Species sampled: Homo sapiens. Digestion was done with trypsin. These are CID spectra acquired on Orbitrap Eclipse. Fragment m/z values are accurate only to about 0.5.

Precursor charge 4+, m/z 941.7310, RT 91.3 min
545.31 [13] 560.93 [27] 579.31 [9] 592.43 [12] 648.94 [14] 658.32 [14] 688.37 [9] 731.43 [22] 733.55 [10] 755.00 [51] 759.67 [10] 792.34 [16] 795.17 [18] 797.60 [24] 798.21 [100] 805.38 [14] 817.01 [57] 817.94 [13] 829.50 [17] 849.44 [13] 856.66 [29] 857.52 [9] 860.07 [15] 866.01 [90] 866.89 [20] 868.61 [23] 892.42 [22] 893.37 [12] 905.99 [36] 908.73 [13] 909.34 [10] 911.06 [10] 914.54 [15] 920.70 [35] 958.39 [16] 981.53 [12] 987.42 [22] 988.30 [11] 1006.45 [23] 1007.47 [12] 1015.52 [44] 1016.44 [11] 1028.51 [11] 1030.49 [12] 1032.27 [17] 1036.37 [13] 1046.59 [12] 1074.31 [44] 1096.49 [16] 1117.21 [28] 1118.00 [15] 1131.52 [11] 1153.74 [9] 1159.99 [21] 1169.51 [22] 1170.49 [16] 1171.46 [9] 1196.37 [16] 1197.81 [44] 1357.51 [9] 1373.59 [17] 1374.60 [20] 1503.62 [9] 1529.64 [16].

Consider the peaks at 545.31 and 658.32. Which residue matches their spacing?
For a gap of 113.01, the match is leucine or isoleucine (L/I), with residue mass 113.08.

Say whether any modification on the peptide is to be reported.
Yes: a TMTpro tag on the N-terminus, a TMTpro tag on K3 and oxidation on M10.

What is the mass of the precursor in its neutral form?
3762.895 Da, found by subtracting 1.00728 from the m/z and multiplying the difference by 4.

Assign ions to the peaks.
545.31 is y4; 658.32 is y5 +L; 805.38 is y6 +F; 892.42 is y7 +S; 1006.45 is y8 +N; 1169.51 is y9 +Y; 1373.59 is y11 +GF; 920.70 is y23+++; 560.93 is b5++; 759.67 is b8++ +FHL; 795.17 is b9++ +A; 868.61 is b10++ +M[Oxidation]; 1032.27 is b13++ +PTE; 1131.52 is b15++ +QA; 755.00 is b15+++; 1196.37 is b16++ +E; 817.01 is b17+++ +G; 866.01 is b18+++ +F; 1036.37 is b22+++; 1074.31 is b23+++ +L; 987.42 is b21+++ or b4-H2O; 893.37 is y7 iso1; 1007.47 is y8 iso1; 1170.49 is y9 iso1

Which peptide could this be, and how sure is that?
- [TMTpro]-GNK[TMTpro]PDFHLAM[Oxidation]PTEQAEGFYNSFLEQLR 0.99

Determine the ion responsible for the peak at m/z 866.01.
The annotation at m/z 866.01 is b18+++, which stands for the first 18 residues (GNKPDFHLAMPTEQAEGF), charge 3+.